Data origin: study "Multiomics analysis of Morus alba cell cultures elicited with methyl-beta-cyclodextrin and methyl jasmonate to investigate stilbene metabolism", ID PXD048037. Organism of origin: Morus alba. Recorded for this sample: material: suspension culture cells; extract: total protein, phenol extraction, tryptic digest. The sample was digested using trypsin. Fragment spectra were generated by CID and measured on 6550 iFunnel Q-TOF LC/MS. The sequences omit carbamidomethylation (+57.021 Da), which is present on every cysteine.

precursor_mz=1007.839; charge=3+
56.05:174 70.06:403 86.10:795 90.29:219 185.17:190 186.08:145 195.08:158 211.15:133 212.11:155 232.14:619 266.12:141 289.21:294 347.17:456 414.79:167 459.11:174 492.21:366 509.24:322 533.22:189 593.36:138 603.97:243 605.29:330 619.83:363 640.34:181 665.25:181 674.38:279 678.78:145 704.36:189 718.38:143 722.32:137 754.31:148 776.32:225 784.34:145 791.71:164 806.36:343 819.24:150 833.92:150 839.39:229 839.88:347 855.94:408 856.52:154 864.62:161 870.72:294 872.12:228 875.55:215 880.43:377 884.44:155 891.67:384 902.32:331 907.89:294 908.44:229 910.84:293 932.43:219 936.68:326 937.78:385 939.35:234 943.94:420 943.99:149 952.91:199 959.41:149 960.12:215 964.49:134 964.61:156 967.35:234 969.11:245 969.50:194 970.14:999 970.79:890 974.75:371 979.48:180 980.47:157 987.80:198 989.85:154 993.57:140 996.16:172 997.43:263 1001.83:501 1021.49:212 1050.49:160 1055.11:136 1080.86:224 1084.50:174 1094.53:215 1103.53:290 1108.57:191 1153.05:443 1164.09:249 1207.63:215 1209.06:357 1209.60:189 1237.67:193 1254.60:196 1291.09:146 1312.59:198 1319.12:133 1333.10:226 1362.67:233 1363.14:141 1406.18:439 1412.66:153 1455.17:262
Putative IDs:
* IPSSGYIVYGVAHQHTGGLSSTLYGEDGR | very likely
Mods: none
Share of listed intensity explained: 31%
Backbone bonds with an ion: 15 of 28
Protein match: Stress up-regulated Nod 19 protein (L484_011611, W9RZ49)
Neutral mass: 3020.495 Da
Stretches of unproven order: G5-Y6, V8-Y9, G10-A12, Q14-H15, G18-L19, S20-E26, G28-R29
Assigned peaks: 232.14 = y2 +GR, 347.17 = y3 +D, 1084.50 = y10, 1254.60 = y12 +GL, 1412.66 = y14 +TG, 839.39 = y16^2+ +QH, 1021.49 = y20^2+, 1319.12 = y25^2+, 1362.67 = y26^2+ +S, 1406.18 = y27^2+ +S, 937.78 = y27^3+, 970.14 = y28^3+ +P, 605.29 = b6, 718.38 = b7 +I, 1207.63 = b12, 855.94 = b16^2+, 884.44 = b17^2+ +G, 969.50 = b19^2+ +GL, 1094.53 = y21-17^2+, 1001.83 = parent-18^3+, 492.21 = int. PSSGY, 70.06 = imm(P), 86.10 = imm(L/I)